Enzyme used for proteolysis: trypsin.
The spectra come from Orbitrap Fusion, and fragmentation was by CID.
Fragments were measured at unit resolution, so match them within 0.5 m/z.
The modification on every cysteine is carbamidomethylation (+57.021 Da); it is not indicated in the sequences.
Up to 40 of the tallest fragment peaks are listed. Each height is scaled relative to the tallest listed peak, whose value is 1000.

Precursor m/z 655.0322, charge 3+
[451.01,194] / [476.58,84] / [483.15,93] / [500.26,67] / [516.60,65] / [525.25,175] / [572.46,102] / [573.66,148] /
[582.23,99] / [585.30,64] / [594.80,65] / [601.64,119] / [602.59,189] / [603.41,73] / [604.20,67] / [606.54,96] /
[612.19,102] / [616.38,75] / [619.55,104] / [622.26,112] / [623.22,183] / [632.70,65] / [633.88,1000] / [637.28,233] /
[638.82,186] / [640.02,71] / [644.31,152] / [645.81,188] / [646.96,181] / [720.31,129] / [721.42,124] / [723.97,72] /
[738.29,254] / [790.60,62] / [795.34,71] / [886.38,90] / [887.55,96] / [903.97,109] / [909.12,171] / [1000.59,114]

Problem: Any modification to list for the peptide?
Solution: Yes, the peptide bears oxidation on M8.

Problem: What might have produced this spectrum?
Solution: RHSKPNPM[+15.9949]LGVQGGIVEK (0.99)

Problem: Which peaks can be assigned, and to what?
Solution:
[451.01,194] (n/a) / [476.58,84] (n/a) / [483.15,93] (b8^2) / [500.26,67] (n/a) / [516.60,65] (n/a) / [525.25,175] (n/a) / [572.46,102] (n/a) / [573.66,148] (n/a) /
[582.23,99] (n/a) / [585.30,64] (n/a) / [594.80,65] (n/a) / [601.64,119] (n/a) / [602.59,189] (y6) / [603.41,73] (y6 M+1) / [604.20,67] (n/a) / [606.54,96] (b5) /
[612.19,102] (n/a) / [616.38,75] (n/a) / [619.55,104] (n/a) / [622.26,112] (n/a) / [623.22,183] (n/a) / [632.70,65] (n/a) / [633.88,1000] (n/a) / [637.28,233] (n/a) /
[638.82,186] (n/a) / [640.02,71] (n/a) / [644.31,152] (n/a) / [645.81,188] (n/a) / [646.96,181] (n/a) / [720.31,129] (n/a) / [721.42,124] (n/a) / [723.97,72] (n/a) /
[738.29,254] (n/a) / [790.60,62] (n/a) / [795.34,71] (b15^2) / [886.38,90] (n/a) / [887.55,96] (n/a) / [903.97,109] (n/a) / [909.12,171] (b17^2) / [1000.59,114] (n/a)

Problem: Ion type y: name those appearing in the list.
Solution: y6.

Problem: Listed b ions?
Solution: b5, b8, b15 and b17.